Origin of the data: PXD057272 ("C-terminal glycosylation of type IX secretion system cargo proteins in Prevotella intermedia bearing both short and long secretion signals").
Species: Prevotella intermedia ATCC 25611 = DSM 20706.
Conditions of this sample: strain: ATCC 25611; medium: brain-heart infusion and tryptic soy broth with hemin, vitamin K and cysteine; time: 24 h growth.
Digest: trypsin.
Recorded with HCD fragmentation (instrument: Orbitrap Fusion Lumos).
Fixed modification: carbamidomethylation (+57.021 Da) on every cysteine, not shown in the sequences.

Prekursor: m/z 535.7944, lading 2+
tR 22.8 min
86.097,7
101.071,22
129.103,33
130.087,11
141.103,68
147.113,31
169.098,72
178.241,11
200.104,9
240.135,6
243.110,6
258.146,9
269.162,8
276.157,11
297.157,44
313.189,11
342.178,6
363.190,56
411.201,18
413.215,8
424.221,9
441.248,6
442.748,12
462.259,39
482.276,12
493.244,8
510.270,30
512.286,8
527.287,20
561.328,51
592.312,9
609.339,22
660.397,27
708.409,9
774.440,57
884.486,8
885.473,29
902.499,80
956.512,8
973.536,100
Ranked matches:
1. PAQNVVVSEK (high)
PTMs: none; Molecular formula: C46H79N13O16; Monoisotopic mass: 1069.5768 Da; Precursor error: -2.4 ppm; Bond coverage: 9 of 9; Neutral mass: 1069.574 Da; Cleavage: one end was not made by the enzyme
Peak identities: 147.113: y1, 276.157: y2, 363.190: y3, 462.259: y4, 561.328: y5, 660.397: y6, 774.440: y7, 902.499: y8, 973.536: y9, 169.098: b2, 297.157: b3, 411.201: b4, 510.270: b5, 609.339: b6, 708.409: b7, 129.103: y1-H2O, 130.087: y1-NH3, 258.146: y2-H2O, 884.486: y8-H2O, 885.473: y8-NH3, 442.748: y8-H2O^2, 956.512: y9-NH3, 493.244: b5-NH3, 592.312: b6-NH3, 141.103: a2, 269.162: a3, 482.276: a5, 527.287: precursor-NH3^2, 200.104: int. AQ, 243.110: int. QN, 313.189: int. NVV, 342.178: int. QNV, 413.215: int. AQNV, 441.248: int. QNVV, 101.071: immonium Q